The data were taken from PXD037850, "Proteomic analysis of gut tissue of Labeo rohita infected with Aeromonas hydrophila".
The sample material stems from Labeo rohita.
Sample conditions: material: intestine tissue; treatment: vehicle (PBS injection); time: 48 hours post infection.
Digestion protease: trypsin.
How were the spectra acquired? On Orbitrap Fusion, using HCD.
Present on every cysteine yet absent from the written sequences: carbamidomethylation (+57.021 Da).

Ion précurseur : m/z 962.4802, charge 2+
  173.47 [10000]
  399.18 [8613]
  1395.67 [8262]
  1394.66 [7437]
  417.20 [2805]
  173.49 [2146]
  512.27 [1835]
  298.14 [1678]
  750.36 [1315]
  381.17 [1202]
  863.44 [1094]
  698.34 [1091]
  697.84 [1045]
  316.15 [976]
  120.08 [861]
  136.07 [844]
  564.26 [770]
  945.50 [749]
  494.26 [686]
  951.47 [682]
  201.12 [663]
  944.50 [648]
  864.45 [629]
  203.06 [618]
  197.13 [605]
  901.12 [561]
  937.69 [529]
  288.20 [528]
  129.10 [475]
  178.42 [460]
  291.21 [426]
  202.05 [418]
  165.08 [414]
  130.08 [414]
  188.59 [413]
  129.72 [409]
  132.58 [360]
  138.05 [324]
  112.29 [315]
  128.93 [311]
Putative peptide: DSITIPGDYVLSVSENSK (90%)
Mods: none | Mass error: -0.8 ppm | Observed mass: 1922.946 Da | Order taken from the database: D1-S2, P6-V10, S12-V13, S14-K18
Peak assignments:
  129.10 y(1)-H2O+
  130.08 y(1)-NH3+
  136.07 Imm-Y
  201.12 internal SI
  203.06 b(2)+
  298.14 b(3)-H2O+
  316.15 b(3)+
  399.18 b(4)-H2O+
  417.20 b(4)+
  512.27 b(5)-H2O+
  564.26 y(5)+
  697.84 y(13)++
  698.34 y(13)++ iso1
  750.36 y(7)+
  863.44 y(8)+
  944.50 y(9)-H2O+
  945.50 y(9)-NH3+
  1394.66 y(13)+
  1395.67 y(13)+ iso1